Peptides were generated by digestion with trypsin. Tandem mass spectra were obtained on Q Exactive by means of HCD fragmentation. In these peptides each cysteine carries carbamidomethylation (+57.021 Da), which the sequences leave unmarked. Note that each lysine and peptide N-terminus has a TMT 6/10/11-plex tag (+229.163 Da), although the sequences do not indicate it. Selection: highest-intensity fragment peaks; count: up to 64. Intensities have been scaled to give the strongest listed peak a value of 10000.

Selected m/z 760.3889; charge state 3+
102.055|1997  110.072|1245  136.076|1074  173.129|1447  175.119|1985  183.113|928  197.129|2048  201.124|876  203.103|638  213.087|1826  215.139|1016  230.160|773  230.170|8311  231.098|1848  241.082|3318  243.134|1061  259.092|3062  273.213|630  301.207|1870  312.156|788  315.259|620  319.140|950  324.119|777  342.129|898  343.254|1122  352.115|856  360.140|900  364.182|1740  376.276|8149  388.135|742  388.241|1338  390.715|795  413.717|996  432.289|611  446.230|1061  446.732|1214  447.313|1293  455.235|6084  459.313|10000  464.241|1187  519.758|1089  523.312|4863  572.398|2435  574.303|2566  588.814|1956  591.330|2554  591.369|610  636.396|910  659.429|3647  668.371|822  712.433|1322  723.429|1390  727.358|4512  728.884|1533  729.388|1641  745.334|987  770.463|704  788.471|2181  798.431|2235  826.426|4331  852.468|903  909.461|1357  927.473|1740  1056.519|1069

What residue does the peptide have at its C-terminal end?
Lysine, symbol K.

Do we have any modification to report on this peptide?
Yes, as follows: oxidation on H5 and oxidation on M15.

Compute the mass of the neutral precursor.
2278.145 Da = 3 × (m/z − 1.00728).

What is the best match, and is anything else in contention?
{"ASGEH[Oxidation]VTEEEIESLM[Oxidation]K": 0.90}

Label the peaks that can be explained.
- 102.055: imm. E
- 110.072: imm. H
- 230.170: intact tag
- 273.213: a1
- 301.207: b1
- 342.129: internal TEE-H2O
- 360.140: internal TEE
- 364.182: b5++
- 376.276: y1
- 388.135: internal EEE
- 388.241: b2
- 413.717: b6++
- 455.235: b7-H2O++
- 459.313: y2-CH4SO
- 464.241: b7++
- 519.758: b8-H2O++
- 523.312: y2
- 572.398: y3-CH4SO
- 574.303: b4
- 636.396: y3
- 659.429: y4-CH4SO
- 723.429: y4
- 727.358: b5
- 788.471: y5-CH4SO
- 798.431: a6
- 826.426: b6
- 852.468: y5
- 909.461: b7-H2O
- 927.473: b7
- 1056.519: b8

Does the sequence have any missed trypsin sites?
No missed cleavages.